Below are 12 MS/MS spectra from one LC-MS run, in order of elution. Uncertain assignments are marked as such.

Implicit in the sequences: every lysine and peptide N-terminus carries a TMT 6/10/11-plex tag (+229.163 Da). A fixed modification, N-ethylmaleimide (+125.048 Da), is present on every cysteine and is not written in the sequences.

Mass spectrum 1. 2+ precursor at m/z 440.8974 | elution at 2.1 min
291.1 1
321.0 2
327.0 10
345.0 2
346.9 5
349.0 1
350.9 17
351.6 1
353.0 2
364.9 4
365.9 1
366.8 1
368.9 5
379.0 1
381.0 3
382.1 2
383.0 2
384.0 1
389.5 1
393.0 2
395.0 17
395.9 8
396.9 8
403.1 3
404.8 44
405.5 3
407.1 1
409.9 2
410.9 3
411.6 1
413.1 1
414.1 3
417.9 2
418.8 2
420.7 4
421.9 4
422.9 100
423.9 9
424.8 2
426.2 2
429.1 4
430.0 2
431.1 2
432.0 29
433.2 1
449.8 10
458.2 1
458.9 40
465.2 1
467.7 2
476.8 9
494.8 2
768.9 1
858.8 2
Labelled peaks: -
Leading candidate: no peptide assigned

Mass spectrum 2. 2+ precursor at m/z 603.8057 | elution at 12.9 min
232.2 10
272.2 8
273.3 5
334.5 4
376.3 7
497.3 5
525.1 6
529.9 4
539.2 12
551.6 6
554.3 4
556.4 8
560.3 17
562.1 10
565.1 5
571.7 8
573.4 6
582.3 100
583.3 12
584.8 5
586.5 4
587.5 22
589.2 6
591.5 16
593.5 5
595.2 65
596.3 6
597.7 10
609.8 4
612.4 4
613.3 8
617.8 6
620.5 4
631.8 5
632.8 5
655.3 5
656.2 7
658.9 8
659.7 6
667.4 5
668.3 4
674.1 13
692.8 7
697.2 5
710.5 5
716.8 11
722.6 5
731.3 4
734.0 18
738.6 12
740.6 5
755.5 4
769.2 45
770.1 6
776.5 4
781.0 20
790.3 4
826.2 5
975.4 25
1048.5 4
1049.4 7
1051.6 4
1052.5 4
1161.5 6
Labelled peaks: -
Leading candidate: unidentified

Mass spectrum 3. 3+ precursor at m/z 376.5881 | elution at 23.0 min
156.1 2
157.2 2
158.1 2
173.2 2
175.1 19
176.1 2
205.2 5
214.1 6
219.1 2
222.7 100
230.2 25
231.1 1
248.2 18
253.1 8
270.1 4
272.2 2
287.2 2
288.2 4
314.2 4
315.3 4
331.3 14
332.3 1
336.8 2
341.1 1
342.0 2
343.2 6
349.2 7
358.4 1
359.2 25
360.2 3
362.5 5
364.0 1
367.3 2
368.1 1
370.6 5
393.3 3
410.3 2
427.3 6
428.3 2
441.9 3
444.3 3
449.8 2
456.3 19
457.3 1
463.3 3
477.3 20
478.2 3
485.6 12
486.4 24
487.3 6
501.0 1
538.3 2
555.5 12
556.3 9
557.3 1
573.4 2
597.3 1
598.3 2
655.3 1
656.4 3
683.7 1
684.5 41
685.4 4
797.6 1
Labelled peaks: 175.1 [y1 +R], 331.3 [y2 +R], 444.3 [y3 +L], 222.7 [y3 2+], 393.3 [y6 2+ +IVE], 343.2 [b1 +L], 456.3 [b2 +I], 555.5 [b3 +V], 684.5 [b4 +E], 477.3 [b6 2+ +LR], 314.2 [y2-NH3], 427.3 [y3-NH3], 428.3 [y3-NH3 isotope], 457.3 [b2 isotope], 685.4 [b4 isotope]
Leading candidate: LIVELRR
Match confidence: 0.90

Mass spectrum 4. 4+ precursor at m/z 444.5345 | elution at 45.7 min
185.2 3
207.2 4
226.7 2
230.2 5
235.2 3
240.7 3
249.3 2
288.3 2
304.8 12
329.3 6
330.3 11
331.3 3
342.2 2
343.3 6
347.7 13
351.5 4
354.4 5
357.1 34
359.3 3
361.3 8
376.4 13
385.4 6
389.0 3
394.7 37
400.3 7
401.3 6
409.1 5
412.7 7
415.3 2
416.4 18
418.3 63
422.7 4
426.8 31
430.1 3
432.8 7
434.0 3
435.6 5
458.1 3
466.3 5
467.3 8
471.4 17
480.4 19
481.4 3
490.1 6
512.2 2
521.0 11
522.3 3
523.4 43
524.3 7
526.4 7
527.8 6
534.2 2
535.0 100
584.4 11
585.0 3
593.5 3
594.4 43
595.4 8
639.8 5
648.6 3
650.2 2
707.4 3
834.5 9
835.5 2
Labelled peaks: 376.4 [y1 +K], 523.4 [y2 +F], 594.4 [y3 +A], 707.4 [y4 +I], 471.4 [y6 2+ +PH], 584.4 [y8 2+ +LL], 648.6 [y9 2+ +Q], 343.3 [b1 +I], 480.4 [b2 +H], 304.8 [b3 2+ +Q], 834.5 [b5 +LL], 535.0 [b7 2+ +PH], 357.1 [b7 3+], 394.7 [b8 3+ +I], 481.4 [b2 isotope], 524.3 [y2 isotope], 595.4 [y3 isotope], 835.5 [b5 isotope]
Leading candidate: IHQLLPHIAFK
Match confidence: 0.99

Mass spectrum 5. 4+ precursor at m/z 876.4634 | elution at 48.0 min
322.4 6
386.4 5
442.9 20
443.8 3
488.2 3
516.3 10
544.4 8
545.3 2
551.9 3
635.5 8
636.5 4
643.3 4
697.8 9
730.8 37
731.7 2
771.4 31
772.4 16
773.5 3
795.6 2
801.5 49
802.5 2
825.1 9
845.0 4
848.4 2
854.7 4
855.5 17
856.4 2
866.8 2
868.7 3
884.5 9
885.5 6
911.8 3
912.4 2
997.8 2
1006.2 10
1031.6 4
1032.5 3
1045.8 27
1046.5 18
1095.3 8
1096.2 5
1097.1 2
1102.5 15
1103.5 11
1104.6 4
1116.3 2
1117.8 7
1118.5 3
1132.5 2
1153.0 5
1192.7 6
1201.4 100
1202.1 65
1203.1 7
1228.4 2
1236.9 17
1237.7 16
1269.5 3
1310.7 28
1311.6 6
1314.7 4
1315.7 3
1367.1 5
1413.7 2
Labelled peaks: 488.2 [y4], 1132.5 [y8], 1269.5 [y9 +H], 635.5 [y9 2+], 1045.8 [y16 2+], 697.8 [y16 3+], 1095.3 [y17 2+ +V], 730.8 [y17 3+], 1201.4 [y19 2+ +PD], 801.5 [y19 3+], 544.4 [b4], 643.3 [b5 +V], 771.4 [b6 +Q], 884.5 [b7 +I], 442.9 [b7 2+], 1102.5 [b9 +FA], 1314.7 [b11 +PD], 1413.7 [b12 +V], 1117.8 [b19 2+], 1006.2 [b24 3+], 825.1 [y20 3+ or b21 3+], 1236.9 [y20 2+ or b21 2+], 545.3 [b4 isotope], 772.4 [b6 isotope], 1103.5 [b9 isotope], 1315.7 [b11 isotope]
Leading candidate: GGAEVQIFAPDVPQMHVIDHTKGEPSER
Match confidence: 0.90

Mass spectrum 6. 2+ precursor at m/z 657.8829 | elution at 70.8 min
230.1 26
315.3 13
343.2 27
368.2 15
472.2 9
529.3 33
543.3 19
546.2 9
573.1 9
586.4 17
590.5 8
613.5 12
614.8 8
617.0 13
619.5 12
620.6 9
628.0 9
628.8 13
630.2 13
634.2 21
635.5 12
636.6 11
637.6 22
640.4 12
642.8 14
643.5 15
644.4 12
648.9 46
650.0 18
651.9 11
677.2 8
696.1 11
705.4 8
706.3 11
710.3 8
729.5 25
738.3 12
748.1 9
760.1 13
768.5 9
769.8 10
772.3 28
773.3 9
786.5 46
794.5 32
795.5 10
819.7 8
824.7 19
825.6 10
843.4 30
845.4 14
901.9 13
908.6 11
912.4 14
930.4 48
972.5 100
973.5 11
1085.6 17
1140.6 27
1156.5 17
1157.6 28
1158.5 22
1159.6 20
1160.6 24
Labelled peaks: 472.2 [y4], 543.3 [y5 +A], 729.5 [y6 +W], 786.5 [y7 +G], 972.5 [y8 +W], 343.2 [b1 +L], 529.3 [b2 +W], 586.4 [b3 +G], 843.4 [b5 +WA], 930.4 [b6 +S], 1140.6 [b8 +PL], 368.2 [y3-NH3], 912.4 [b6-H2O], 315.3 [a1], 648.9 [prec-H2O 2+], 973.5 [y8 isotope]
Leading candidate: LWGWASPLR
Match confidence: 0.99

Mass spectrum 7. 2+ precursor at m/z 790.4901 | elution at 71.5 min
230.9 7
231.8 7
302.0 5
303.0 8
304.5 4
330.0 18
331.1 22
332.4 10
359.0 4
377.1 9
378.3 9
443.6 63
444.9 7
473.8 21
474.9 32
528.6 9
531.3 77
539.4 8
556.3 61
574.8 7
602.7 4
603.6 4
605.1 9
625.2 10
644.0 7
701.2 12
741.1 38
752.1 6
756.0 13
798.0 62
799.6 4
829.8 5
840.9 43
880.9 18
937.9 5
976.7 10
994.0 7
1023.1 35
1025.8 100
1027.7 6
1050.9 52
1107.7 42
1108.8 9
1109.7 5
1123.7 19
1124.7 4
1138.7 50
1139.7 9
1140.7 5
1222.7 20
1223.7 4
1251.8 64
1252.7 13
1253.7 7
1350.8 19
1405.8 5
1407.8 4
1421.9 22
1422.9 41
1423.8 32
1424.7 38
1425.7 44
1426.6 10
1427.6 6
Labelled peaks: 798.0 [y6], 1025.8 [y7 +C], 1138.7 [y8 +L], 1251.8 [y9 +L], 840.9 [b5], 937.9 [b6 +P], 1050.9 [b7 +I], 1107.7 [b8 +G], 1108.8 [b8 isotope], 1139.7 [y8 isotope], 1252.7 [y9 isotope]
Leading candidate: VLLCGPIGPK
Match confidence: 0.80

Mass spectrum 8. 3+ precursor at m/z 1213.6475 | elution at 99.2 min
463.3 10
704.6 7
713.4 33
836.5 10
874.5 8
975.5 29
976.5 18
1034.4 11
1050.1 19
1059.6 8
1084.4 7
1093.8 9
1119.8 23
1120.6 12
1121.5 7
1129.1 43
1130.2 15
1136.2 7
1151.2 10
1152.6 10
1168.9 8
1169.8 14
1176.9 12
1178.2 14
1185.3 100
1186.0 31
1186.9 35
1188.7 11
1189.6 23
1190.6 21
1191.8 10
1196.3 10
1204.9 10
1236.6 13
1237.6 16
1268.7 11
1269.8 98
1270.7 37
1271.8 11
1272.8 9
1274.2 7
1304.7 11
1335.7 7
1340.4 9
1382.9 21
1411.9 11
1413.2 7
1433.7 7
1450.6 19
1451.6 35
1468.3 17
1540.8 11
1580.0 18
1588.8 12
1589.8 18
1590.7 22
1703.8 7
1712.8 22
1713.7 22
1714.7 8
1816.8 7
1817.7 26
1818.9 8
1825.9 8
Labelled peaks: 463.3 [y2 +SK], 704.6 [y5 +AAV], 1059.6 [y8 +NQI], 1269.8 [y10 +PI], 1382.9 [y11 +L], 1540.8 [y13 +SA], 1433.7 [y24 2+], 874.5 [b6], 1237.6 [b9 +PEH], 1050.1 [b16 2+], 1093.8 [b17 2+ +S], 1129.1 [b18 2+ +A], 1185.3 [b19 2+ +L], 1411.9 [b23 2+], 1468.3 [b24 2+ +I], 1588.8 [b27 2+ +AAV], 1084.4 [b17-H2O 2+], 1580.0 [b27-H2O 2+], 1270.7 [y10 isotope]
Leading candidate: EVESVTPEHCIFASNTSALPINQIAAVSK
Match confidence: 0.90

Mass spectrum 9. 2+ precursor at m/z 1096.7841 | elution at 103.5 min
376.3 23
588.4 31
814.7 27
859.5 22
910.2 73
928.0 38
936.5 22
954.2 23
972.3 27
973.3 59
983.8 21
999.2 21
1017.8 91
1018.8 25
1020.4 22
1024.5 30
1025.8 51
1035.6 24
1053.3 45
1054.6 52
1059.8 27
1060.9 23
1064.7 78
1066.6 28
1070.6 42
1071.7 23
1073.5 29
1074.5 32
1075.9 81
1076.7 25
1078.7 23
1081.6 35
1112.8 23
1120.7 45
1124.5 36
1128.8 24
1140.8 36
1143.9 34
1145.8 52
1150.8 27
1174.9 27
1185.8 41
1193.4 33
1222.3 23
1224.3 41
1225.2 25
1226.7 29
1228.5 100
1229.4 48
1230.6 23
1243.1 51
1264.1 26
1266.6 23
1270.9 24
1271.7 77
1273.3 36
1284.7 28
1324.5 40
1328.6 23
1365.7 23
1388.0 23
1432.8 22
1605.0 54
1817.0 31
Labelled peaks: -
Leading candidate: no peptide assigned

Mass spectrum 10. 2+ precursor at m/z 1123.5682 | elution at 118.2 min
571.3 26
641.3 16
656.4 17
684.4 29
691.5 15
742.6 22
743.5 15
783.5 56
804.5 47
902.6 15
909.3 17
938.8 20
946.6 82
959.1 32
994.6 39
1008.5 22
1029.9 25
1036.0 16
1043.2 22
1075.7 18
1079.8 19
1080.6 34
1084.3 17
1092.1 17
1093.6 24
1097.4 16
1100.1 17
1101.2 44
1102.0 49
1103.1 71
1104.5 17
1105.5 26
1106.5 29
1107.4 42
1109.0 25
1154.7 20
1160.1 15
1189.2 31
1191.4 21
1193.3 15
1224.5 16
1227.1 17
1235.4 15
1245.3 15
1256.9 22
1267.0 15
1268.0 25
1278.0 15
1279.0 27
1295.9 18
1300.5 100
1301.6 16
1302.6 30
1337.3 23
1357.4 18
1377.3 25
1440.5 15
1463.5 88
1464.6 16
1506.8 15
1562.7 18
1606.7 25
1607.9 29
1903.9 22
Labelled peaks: 909.3 [y8], 1300.5 [y11 +PYM], 1463.5 [y12 +Y], 1562.7 [y13 +V], 1903.9 [y15 +CL], 571.3 [b2 +LC], 684.4 [b3 +L], 783.5 [b4 +V], 946.6 [b5 +Y], 656.4 [a3], 1301.6 [y11 isotope], 1464.6 [y12 isotope]
Leading candidate: LCLVYPYMSNGTLFDR
Match confidence: 0.90

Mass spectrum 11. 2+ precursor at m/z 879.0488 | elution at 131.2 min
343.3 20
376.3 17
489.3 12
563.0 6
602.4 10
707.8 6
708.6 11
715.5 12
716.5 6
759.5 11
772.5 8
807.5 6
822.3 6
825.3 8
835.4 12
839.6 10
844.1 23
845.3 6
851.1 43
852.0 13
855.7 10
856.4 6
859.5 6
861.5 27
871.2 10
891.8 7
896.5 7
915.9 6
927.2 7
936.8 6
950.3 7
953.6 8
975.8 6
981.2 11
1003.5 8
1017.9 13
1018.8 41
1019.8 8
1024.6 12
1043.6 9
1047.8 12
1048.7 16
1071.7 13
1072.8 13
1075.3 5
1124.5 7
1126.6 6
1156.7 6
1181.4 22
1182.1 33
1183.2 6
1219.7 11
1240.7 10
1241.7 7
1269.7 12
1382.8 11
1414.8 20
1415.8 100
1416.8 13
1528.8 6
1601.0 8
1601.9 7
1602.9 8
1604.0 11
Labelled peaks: 376.3 [y1 +K], 489.3 [y2 +L], 602.4 [y3 +I], 715.5 [y4 +L], 1071.7 [y6 +CQ], 1414.8 [y9 +PVF], 707.8 [y9 2+], 343.3 [b1 +L], 896.5 [b5-H2O], 1024.6 [b6-H2O], 1240.7 [a8], 716.5 [y4 isotope]
Leading candidate: LPVFCQLILK
Match confidence: 0.90

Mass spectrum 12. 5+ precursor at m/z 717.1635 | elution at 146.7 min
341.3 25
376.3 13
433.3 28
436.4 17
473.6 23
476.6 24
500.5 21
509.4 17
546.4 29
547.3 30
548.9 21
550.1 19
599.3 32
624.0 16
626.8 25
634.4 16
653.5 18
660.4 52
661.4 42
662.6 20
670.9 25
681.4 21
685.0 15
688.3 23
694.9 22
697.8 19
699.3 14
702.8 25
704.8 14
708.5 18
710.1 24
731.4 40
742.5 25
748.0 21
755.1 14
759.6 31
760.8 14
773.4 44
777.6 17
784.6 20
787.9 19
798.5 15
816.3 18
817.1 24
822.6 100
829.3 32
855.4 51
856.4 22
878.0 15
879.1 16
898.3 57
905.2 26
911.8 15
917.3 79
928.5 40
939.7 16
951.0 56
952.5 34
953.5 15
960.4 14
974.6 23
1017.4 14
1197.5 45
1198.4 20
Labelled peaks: -
Leading candidate: no confident match

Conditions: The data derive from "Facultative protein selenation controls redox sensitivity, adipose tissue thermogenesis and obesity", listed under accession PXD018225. The specimen is from Mus musculus. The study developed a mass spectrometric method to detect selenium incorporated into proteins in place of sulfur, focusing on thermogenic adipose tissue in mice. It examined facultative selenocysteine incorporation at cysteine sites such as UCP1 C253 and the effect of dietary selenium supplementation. The peptides result from digestion with trypsin. Acquisition: CID on LTQ Orbitrap Velos. The fragment scans are low resolution (about ±0.5 m/z).